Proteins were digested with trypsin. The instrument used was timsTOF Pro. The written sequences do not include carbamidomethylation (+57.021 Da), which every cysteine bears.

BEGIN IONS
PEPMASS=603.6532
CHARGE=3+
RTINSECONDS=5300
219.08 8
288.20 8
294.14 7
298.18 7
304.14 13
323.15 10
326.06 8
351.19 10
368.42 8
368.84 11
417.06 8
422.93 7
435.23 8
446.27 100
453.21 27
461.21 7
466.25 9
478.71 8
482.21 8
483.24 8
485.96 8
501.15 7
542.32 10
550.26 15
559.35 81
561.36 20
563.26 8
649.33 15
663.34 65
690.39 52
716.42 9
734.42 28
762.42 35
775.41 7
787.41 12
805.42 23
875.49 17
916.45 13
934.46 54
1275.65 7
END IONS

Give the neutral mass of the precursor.
1807.938 Da, the result of (m/z minus 1.00728) times 3.

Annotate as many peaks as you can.
| m/z | ion |
|---|---|
| 288.20 | y2 |
| 446.27 | y4 |
| 559.35 | y5 |
| 690.39 | y6 |
| 805.42 | y7 |
| 934.46 | y8 |
| 1275.65 | y11 |
| 435.23 | b4 |
| 663.34 | b6 |
| 762.42 | b7 |
| 875.49 | b8 |
| 542.32 | y5-NH3 |
| 787.41 | y7-H2O |
| 916.45 | y8-H2O |
| 734.42 | a7 |
| 453.21 | int SHVE |
| 550.26 | int PSHVE |
| 649.33 | int PSHVEV |

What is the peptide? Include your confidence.
IPSHVEVIEDMLSALR
Estimated confidence: confident

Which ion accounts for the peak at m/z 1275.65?
m/z 1275.65 represents y11, namely the last 11 residues (EVIEDMLSALR), charge 1+.